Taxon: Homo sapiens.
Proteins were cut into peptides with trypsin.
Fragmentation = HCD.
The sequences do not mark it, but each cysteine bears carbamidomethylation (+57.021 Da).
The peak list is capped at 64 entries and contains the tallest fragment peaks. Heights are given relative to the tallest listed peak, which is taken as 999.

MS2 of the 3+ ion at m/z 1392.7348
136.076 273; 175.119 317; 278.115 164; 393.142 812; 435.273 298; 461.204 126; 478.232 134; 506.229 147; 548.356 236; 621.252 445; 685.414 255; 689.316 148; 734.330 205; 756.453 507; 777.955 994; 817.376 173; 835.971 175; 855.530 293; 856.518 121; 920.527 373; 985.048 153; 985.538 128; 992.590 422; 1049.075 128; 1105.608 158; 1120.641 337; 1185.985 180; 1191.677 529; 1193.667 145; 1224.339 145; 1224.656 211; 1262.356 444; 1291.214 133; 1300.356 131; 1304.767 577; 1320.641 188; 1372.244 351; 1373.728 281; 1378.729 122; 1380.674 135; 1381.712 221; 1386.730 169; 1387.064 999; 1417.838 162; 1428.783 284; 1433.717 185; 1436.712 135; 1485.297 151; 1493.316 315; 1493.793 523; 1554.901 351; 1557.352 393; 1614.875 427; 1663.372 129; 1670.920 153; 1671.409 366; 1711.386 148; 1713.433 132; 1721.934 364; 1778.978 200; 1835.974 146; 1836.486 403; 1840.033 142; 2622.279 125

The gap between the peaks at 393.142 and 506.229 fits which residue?
A gap of 113.087 fits leucine or isoleucine (L/I), residue mass 113.084.

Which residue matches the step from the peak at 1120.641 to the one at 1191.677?
Delta = 71.036; match: alanine (A) (residue mass 71.037).

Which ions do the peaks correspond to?
mz,ion
175.119,y1 +R
435.273,y3 +FI
548.356,y4 +L
685.414,y5 +H
756.453,y6 +A
855.530,y7 +V
992.590,y8 +H
1120.641,y9 +Q
1191.677,y10 +A
1304.767,y11 +L
1417.838,y12 +L
1554.901,y13 +H
777.955,y13++
1840.033,y16 +GID
920.527,y16++
985.048,y17++ +E
1049.075,y18++ +Q
1105.608,y19++ +L
1372.244,y23++
1428.783,y24++ +I
1493.316,y25++ +E
1557.352,y26++ +K
1614.875,y27++ +D
1671.409,y28++ +I
1721.934,y29++ +T
1835.974,y31++ +DL
278.115,b2 +YN
393.142,b3 +D
506.229,b4 +I
621.252,b5 +D
734.330,b6 +L
1320.641,b11
1433.717,b12 +I
2622.279,b22
1436.712,b24++ +HL
1713.433,y29-NH3++
817.376,b7-H2O
478.232,a4
1386.730,prec-H2O+++
1387.064,prec-NH3+++
136.076,immonium Y
1836.486,y31++ isotope

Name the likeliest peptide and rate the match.
YNDIDLTIDKEIYEQLLQEGIDHLLAQHVAHLFIR - 0.99